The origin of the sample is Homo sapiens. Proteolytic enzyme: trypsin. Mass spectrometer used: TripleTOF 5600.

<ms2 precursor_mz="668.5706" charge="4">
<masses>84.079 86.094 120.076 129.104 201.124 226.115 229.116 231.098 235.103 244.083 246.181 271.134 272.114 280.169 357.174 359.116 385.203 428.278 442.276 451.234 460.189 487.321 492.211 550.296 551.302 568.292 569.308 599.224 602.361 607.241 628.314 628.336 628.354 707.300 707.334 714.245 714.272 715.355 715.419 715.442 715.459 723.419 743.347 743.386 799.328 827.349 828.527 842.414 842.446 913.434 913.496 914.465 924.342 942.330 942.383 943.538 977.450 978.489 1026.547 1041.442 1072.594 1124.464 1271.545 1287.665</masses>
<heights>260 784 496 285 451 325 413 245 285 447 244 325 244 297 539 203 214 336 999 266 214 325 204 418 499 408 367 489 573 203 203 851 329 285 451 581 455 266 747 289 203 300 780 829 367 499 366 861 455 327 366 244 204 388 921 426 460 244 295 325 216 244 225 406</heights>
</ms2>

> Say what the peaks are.
246.181 y2+ +VK, 487.321 y4+ +QL, 602.361 y5+ +D, 715.442 y6+ +L, 828.527 y7+ +L, 943.538 y8+ +D, 1072.594 y9+ +E, 1287.665 y11+ +TN, 599.224 b5+, 714.245 b6+ +D, 827.349 b7+ +L, 942.383 b8+ +D, 1041.442 b9+ +V, 1271.545 b11+ +TE, 743.347 b13++ +LT, 129.104 y1-H2O+, 914.465 y16-NH3++, 924.342 b8-H2O+, 1124.464 b10-H2O+, 86.094 imm(L/I)

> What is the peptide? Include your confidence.
[Gln->pyro-Glu]-QEDKDDLDVTELTNEDLLDQLVK
Match confidence: 99%

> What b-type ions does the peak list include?
b5, b6, b7, b8, b9, b11 and b13.